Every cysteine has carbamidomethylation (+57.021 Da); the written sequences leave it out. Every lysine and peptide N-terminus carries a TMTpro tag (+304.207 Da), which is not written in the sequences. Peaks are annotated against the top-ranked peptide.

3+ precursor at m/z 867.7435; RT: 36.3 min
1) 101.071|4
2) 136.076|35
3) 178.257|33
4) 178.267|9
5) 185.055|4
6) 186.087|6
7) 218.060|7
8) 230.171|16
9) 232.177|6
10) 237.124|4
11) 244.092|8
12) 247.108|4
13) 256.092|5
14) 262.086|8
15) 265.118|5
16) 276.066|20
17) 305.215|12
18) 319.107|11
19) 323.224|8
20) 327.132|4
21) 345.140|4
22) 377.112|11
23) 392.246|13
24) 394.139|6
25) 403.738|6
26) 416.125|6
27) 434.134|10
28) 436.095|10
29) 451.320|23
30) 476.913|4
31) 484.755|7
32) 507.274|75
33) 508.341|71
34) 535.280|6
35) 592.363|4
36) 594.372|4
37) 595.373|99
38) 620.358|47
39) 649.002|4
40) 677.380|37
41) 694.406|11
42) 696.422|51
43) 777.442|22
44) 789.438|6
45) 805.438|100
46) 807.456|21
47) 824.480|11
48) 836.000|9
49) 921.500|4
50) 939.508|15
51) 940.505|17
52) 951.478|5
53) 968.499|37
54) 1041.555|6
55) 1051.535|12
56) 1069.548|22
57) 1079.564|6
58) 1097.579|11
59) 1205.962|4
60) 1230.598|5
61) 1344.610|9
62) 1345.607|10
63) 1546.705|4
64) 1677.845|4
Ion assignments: 451.320 is y1 +K; 508.341 is y2 +G; 595.373 is y3 +S; 696.422 is y4 +T; 824.480 is y5 +Q; 939.508 is y6 +D; 1097.579 is y8 +GT; 392.246 is b1 +S; 507.274 is b2 +D; 620.358 is b3 +I; 677.380 is b4 +G; 805.438 is b5 +Q; 968.499 is b6 +Y; 1069.548 is b7 +T; 1344.610 is b9 +CD; 807.456 is y5-NH3; 403.738 is y5-H2O^2; 921.500 is y6-H2O; 1079.564 is y8-H2O; 951.478 is b6-NH3; 1051.535 is b7-H2O; 592.363 is a3; 777.442 is a5; 940.505 is a6; 1041.555 is a7; 186.087 is int(GQ); 218.060 is int(CG); 237.124 is int(YT-CO); 244.092 is int(DQ); 247.108 is int(YT-H2O); 262.086 is int(TC); 265.118 is int(YT); 276.066 is int(CD); 319.107 is int(CGT); 327.132 is int(TDQ-H2O); 345.140 is int(TDQ); 377.112 is int(TCD); 434.134 is int(DCGT); 436.095 is int(CDC); 101.071 is immonium Q; 136.076 is immonium Y; 305.215 is whole tag; 1345.607 is b9 13C
Candidates:
- SDIGQYTCDCGTDQTSGK (prob. 99%)
PTMs: only the fixed ones; Formula: C93[13C]14H171N25[15N]4O41S2; Calculated mass: 2600.1980 Da; Error: +4.1 ppm; Matched intensity: 85%; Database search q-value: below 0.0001; Source protein: Titin (Ttn, A2ASS6); Organism: Mus musculus

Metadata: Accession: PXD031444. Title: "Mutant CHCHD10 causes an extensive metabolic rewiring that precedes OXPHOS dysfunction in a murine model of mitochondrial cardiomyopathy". Sample source (organism): Mus musculus. Conditions of this sample: material: heart. Proteolysis was carried out with trypsin. Which instrument and fragmentation? Orbitrap Fusion Lumos and HCD.